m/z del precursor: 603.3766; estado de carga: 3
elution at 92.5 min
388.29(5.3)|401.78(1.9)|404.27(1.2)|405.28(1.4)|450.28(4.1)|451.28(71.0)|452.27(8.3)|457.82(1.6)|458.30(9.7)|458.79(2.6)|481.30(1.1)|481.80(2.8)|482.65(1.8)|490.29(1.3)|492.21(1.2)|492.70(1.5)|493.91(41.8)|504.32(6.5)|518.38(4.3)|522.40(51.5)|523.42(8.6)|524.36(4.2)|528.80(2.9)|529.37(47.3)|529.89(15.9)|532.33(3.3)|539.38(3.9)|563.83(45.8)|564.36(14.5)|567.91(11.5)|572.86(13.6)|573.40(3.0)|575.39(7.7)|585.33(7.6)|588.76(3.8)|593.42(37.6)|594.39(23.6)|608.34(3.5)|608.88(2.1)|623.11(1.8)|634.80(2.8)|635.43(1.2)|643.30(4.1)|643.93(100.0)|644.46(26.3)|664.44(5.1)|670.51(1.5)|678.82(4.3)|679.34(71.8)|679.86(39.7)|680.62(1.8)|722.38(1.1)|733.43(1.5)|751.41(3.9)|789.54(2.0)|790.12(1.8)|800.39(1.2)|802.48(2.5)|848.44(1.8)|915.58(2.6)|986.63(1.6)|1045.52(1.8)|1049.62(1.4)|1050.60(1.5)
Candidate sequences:
1. [TMTpro]-AVLDVIAASAAAK[TMTpro]	confident, 99%
Chemical formula: C69[13C]14H144N16[15N]4O23 | Calculated monoisotopic mass: 1807.1064 Da | Precursor mass error: +0.9 ppm | Matched intensity: 69% | Backbone bonds with an ion: 8 of 12 | Order taken from the database: A1-V5
Ion assignments: 451.28 (y1) | 452.27 (y1 isotope) | 458.30 (b6++) | 493.91 (b7++) | 522.40 (y2) | 523.42 (y2 isotope) | 529.37 (b8++) | 563.83 (b9-H2O++) | 572.86 (b9++) | 575.39 (y3-H2O) | 593.42 (y3) | 608.34 (b10++) | 643.93 (b11++) | 664.44 (y4) | 679.34 (b12++) | 751.41 (y5) | 802.48 (b5) | 915.58 (b6)

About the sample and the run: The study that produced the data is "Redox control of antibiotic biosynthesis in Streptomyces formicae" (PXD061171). The material is from Streptomyces formicae. Recorded for this sample: material: whole-cell biomass; medium: SFM agar; time: 5 days growth. For digestion, trypsin was used. Recorded with CID fragmentation (instrument: Orbitrap Eclipse). Fragment masses are of low resolution, good to about 0.5 m/z.